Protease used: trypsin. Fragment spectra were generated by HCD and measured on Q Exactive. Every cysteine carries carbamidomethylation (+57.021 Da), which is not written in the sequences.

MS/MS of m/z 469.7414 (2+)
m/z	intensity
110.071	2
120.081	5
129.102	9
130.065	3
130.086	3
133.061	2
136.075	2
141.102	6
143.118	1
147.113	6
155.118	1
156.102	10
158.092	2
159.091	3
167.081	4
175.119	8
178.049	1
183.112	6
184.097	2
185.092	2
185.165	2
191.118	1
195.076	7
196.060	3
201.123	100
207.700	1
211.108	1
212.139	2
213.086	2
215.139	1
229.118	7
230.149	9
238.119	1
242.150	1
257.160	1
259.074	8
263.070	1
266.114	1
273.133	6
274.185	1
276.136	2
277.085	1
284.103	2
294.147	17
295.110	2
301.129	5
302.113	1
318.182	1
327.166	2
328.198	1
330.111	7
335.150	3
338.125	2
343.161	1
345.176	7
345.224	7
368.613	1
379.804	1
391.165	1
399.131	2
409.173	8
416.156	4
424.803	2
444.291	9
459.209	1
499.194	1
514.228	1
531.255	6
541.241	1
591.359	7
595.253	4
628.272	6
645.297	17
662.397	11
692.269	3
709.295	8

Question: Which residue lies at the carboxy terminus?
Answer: R (arginine).

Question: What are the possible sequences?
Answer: EM[Oxidation]AFVAVR
How sure: confident, 99%

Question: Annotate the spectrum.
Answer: 120.081 [F immonium], 158.092 [y1-NH3], 175.119 [y1], 213.086 [b2-CH4SO], 257.160 [y2-NH3], 259.074 [b2-H2O], 274.185 [y2], 277.085 [b2], 328.198 [y3-NH3], 330.111 [b3-H2O], 345.224 [y3], 444.291 [y4], 591.359 [y5], 662.397 [y6]